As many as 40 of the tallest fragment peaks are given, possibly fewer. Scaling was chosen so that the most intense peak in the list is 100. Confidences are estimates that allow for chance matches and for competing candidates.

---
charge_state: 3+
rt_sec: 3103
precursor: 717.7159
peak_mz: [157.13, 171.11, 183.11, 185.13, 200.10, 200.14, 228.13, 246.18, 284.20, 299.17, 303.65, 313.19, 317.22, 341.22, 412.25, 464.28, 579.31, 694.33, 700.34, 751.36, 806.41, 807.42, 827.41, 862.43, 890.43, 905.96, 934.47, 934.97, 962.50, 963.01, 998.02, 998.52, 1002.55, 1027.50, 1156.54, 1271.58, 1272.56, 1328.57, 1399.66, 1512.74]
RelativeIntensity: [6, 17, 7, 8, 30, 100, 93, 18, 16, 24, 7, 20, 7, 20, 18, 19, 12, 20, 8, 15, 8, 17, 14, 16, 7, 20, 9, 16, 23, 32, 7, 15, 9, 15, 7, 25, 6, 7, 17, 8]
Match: (cam)-VAIAQVLKDEGYIDDFAVK - 85%
Modified residues: carbamidomethylation on the N-terminus
Molecular formula: C98H155N23O31
Calculated mass: 2150.1259 Da
Error: -0.0 ppm
Ion assignments:
157.13	internal-AI-CO
171.11	internal-AV
185.13	internal-AI
200.14	a2
228.13	b2
246.18	y2
299.17	internal-AQV
313.19	internal-IAQ
317.22	y3
341.22	b3
412.25	b4
464.28	y4
579.31	y5
694.33	y6
700.34	y12++
806.41	y14++
807.42	y7
905.96	y16++
962.50	y17++
963.01	y17++ M+1
998.02	y18++
998.52	y18++ M+1
1027.50	y9
1156.54	y10
1271.58	y11
1399.66	y12
1512.74	y13

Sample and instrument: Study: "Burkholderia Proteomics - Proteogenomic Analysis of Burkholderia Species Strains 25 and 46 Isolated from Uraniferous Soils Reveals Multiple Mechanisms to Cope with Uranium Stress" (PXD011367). In terms of species, the sample is from Burkholderia sp. H5.7(2011). Proteolysis: trypsin. Note that the instrument was Q Exactive.